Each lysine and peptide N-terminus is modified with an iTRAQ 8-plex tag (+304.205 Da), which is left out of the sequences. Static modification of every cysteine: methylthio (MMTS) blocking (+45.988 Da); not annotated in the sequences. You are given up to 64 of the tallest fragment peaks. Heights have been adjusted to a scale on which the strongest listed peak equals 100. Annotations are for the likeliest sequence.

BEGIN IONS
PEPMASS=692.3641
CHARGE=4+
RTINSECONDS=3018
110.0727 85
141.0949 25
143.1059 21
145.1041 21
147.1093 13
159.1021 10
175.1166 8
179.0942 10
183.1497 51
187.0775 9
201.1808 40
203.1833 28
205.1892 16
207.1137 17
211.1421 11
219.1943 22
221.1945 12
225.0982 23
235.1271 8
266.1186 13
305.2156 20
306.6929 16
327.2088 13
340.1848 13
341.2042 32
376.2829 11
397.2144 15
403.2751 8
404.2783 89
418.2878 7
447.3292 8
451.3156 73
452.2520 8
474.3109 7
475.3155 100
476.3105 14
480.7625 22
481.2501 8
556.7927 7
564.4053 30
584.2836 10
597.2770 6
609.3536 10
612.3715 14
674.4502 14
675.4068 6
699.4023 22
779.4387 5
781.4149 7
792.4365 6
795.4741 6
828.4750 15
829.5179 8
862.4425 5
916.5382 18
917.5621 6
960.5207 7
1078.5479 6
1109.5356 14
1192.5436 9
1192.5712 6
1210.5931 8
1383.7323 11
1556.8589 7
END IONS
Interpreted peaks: 110.07 is immonium H, 183.15 is int(PI-CO), 211.14 is int(PI), 225.10 is int(HS), 306.69 is b3²⁺, 340.18 is int(PIE), 341.20 is b4-H2O²⁺, 376.28 is a1, 404.28 is b1, 447.33 is a2, 451.32 is y1, 475.32 is b2, 480.76 is b6²⁺, 564.41 is y2, 597.28 is b8-NH3²⁺, 609.35 is y8²⁺, 612.37 is b3, 674.45 is y3-H2O, 699.40 is b4, 828.48 is b5-H2O, 829.52 is y4, 916.54 is y5, 960.52 is b6, 1109.54 is b7, 1192.54 is b8-H2O, 1556.86 is y11
ID: VAHSFNCTPIEGMLSHQLK, probability 0.99
Chemical formula: C107[13C]14H196N32[15N]2O33S3
Calculated mass: 2765.4277 Da
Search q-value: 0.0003
Species: Homo sapiens
Order not shown by the fragments: F5-N6, P9-E11, G12-L14, H16-Q17

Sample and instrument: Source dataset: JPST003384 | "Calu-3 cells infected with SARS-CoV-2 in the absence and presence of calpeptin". Organism: Homo sapiens. Experimental condition: strain: Calu-3; material: cells. The digestion used trypsin. Instrument of acquisition: TripleTOF 5600.